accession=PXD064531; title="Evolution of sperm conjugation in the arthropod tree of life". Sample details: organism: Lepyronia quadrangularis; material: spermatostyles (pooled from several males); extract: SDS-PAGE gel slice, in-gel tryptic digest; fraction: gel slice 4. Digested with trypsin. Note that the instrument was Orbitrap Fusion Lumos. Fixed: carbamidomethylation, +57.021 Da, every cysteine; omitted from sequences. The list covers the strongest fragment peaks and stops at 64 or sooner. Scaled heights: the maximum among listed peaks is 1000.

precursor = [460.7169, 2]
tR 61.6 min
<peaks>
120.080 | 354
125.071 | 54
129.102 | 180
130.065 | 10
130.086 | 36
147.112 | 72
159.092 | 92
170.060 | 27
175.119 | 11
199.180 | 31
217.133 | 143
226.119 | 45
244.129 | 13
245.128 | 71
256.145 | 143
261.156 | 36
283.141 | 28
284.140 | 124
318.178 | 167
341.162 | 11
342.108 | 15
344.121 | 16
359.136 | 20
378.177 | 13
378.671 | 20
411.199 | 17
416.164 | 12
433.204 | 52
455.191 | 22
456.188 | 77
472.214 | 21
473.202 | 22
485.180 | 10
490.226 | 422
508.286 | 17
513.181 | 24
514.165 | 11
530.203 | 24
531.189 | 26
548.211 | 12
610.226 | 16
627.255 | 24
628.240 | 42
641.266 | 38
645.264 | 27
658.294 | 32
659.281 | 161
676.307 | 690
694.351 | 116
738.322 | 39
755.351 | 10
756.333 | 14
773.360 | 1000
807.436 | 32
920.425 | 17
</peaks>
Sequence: FPWGDGNK
Probability: 99%
Could also be: none
Modifications: none
Formula: C43H57N11O12
Calculated monoisotopic mass: 919.4188 Da
Precursor error: +0.5 ppm
Share of listed intensity explained: 85%
Bonds covered: 7 of 7
Protein match: Cytochrome c oxidase subunit (g.5564, A0A1B6EWI5)
Residues: 105-112
Observed mass: 919.419 Da
Matched peaks: [(120.080, "imm. F"), (129.102, "y1-H2O"), (130.086, "y1-NH3"), (147.112, "y1"), (159.092, "imm. W"), (217.133, "a2"), (244.129, "y2-NH3"), (245.128, "b2"), (256.145, "PW-CO internal"), (261.156, "y2"), (284.140, "PW internal"), (318.178, "y3"), (341.162, "PWG internal"), (344.121, "GDGN internal"), (359.136, "WGD internal"), (378.177, "y7-H2O^2"), (378.671, "y7-NH3^2"), (433.204, "y4"), (456.188, "PWGD internal"), (472.214, "y5-H2O"), (473.202, "y5-NH3"), (490.226, "y5"), (627.255, "PWGDGN internal"), (658.294, "y6-H2O"), (659.281, "y6-NH3"), (676.307, "y6"), (755.351, "y7-H2O"), (756.333, "y7-NH3"), (773.360, "y7"), (920.425, "p")]